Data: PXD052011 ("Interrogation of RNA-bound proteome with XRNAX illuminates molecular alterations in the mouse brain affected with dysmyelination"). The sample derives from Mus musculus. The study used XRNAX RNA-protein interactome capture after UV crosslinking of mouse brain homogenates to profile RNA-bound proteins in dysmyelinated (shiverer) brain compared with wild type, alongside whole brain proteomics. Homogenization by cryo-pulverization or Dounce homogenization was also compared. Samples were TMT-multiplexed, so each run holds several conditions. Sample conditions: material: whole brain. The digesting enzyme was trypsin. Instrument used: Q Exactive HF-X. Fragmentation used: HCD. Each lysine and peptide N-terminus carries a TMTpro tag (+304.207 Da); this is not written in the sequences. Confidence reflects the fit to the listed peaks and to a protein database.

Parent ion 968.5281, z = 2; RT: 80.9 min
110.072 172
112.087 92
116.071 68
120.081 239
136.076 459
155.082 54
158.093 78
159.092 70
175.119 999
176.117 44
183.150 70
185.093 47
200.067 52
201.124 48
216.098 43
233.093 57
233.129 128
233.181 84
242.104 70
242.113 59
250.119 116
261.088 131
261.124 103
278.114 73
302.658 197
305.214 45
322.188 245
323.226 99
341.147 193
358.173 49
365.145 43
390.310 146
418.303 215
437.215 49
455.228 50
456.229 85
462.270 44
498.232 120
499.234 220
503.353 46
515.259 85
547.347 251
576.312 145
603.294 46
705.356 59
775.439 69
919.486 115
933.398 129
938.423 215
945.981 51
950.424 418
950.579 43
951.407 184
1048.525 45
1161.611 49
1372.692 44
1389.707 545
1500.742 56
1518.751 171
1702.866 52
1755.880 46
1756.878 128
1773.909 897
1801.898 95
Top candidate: IEPMLETLENLSSR
Match confidence: confident
Close rivals: n/a
Mods: only the fixed ones
Elemental formula: C77[13C]7H143N19[15N]2O28S
Error: +5.6 ppm
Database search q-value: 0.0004
Protein: Microtubule-actin cross-linking factor 1, isoforms 6/7 (Macf1, Q69ZZ9)
Residues: 1819-1832
Protein's organism: Mus musculus
Precursor neutral mass: 1935.042 Da
Residues whose order the peaks leave open: P3-M4, T7-L8, L11-S13
Peak labels:
m/z 112.087: Imm-R-NH3
m/z 158.093: y1-NH3
m/z 175.119: y1
m/z 305.214: cleaved tag
m/z 390.310: a1
m/z 418.303: b1
m/z 462.270: y4
m/z 547.347: b2
m/z 576.312: y5
m/z 705.356: y6
m/z 775.439: b4
m/z 919.486: y8
m/z 1048.525: y9
m/z 1161.611: y10
m/z 1372.692: y12-NH3
m/z 1389.707: y12
m/z 1500.742: y13-H2O
m/z 1518.751: y13